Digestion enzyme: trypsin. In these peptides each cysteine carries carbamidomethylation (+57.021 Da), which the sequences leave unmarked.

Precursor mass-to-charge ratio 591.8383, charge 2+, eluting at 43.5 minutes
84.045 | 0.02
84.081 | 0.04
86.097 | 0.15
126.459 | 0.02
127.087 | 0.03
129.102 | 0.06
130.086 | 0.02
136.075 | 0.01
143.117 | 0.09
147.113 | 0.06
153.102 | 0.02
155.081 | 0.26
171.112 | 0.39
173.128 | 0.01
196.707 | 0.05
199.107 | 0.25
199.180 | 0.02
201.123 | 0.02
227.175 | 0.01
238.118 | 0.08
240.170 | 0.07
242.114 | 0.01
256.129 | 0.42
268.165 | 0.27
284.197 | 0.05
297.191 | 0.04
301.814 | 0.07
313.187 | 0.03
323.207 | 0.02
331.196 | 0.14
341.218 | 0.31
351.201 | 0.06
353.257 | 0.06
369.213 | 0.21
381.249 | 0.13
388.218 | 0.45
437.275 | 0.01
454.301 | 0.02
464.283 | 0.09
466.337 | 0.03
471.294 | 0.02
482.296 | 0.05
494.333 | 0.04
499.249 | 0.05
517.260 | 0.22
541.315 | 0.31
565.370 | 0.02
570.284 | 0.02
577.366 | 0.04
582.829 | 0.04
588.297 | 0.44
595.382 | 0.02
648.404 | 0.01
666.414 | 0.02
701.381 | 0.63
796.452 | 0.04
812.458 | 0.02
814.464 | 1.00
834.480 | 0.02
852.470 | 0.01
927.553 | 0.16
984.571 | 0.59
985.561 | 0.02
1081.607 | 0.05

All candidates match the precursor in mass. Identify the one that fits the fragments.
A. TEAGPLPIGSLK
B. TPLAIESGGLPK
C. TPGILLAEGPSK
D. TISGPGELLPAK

Selected: C, TPGILLAEGPSK.

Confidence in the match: firm
Fragment ions: 84.045: E-H2O immonium; 84.081: K-NH3 immonium; 86.097: L/I immonium; 127.087: int(PG-CO); 129.102: y1-H2O+; 130.086: y1-NH3+; 147.113: y1+; 155.081: int(PG); 171.112: a2+; 199.107: b2+; 199.180: int(IL-CO); 227.175: int(IL); 238.118: b3-H2O+; 242.114: int(GPS); 256.129: b3+; 268.165: int(PGI); 284.197: int(GIL); 313.187: y3-H2O+; 331.196: y3+; 341.218: a4+; 369.213: b4+; 381.249: int(PGIL); 388.218: y4+; 454.301: a5+; 464.283: y9++; 482.296: b5+; 494.333: int(PGILL); 499.249: y5-H2O+; 517.260: y5+; 541.315: y11++; 565.370: int(PGILLA); 570.284: y6-H2O+; 577.366: b6-H2O+; 582.829: parent-H2O++; 588.297: y6+; 595.382: b6+; 648.404: b7-H2O+; 666.414: b7+; 701.381: y7+; 796.452: y8-H2O+; 814.464: y8+; 927.553: y9+; 984.571: y10+